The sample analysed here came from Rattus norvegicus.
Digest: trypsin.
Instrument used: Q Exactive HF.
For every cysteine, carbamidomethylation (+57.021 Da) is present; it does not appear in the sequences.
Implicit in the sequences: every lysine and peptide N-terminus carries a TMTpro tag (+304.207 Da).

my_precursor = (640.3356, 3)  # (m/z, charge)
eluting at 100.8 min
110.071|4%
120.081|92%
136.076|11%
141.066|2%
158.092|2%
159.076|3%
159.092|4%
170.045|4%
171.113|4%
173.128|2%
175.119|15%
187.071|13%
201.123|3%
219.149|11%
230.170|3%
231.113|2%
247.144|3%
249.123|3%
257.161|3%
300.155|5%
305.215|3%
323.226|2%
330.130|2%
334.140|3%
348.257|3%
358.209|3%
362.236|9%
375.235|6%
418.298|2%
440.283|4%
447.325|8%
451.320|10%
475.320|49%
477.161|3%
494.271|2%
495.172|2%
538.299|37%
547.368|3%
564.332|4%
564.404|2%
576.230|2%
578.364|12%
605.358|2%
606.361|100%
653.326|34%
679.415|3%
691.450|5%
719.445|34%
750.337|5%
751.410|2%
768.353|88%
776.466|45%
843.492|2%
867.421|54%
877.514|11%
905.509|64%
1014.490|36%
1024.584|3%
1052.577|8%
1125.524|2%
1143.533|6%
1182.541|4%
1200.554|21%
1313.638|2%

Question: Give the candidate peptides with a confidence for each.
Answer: GLMLGEFVDDYTVR
Estimated probability: 99%
Also possible: none in contention

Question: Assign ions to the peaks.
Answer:
175.119,y1
375.235,y3
538.299,y4
653.326,y5
768.353,y6
867.421,y7
1014.490,y8
1143.533,y9
1200.554,y10
1313.638,y11
362.236,b1
475.320,b2
606.361,b3
719.445,b4
776.466,b5
905.509,b6
1052.577,b7
158.092,y1-NH3
257.161,y2-NH3
358.209,y3-NH3
750.337,y6-H2O
1125.524,y9-H2O
1182.541,y10-H2O
447.325,a2
578.364,a3
691.450,a4
877.514,a6
1024.584,a7
159.076,int. GE-CO
171.113,int. LG
173.128,int. TV-CO
187.071,int. GE
201.123,int. TV
219.149,int. FV-CO
247.144,int. FV
300.155,int. LGE
330.130,int. VDD
334.140,int. GEF
495.172,int. DDYT
120.081,immonium F
136.076,immonium Y
305.215,intact tag